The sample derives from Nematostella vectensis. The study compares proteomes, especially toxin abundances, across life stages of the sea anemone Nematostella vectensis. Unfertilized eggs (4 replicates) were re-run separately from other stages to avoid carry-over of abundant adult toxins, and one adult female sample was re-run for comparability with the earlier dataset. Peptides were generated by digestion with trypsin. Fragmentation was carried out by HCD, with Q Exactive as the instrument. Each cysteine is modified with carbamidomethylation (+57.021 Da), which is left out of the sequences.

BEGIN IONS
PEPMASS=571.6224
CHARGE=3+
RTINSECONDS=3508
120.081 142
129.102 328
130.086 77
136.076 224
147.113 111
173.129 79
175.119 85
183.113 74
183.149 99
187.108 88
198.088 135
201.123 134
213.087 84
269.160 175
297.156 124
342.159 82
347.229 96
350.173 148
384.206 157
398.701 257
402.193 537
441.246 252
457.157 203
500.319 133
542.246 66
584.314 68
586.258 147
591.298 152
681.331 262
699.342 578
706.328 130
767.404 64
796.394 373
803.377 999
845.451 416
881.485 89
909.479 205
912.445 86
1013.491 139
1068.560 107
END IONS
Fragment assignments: 147.113 y1, 347.229 y3, 591.298 y5, 706.328 y6, 803.377 y7, 402.193 y7^2+, 584.314 b5, 699.342 b6, 350.173 b6^2+, 796.394 b7, 398.701 b7^2+, 909.479 b8, 129.102 y1-H2O, 130.086 y1-NH3, 681.331 b6-H2O, 881.485 a8, 173.129 LS-CO internal, 183.113 LS-H2O internal, 201.123 LS internal, 213.087 DP internal, 457.157 PDED internal
Proposed peptide: IQRGEDPLPDEDLSK selected as M+1 (strong)
Modifications: none
Molecular formula: C72H118N20O28
Share of listed intensity explained: 65%
Order not shown by the fragments: I1-E5, E11-D12, L13-S14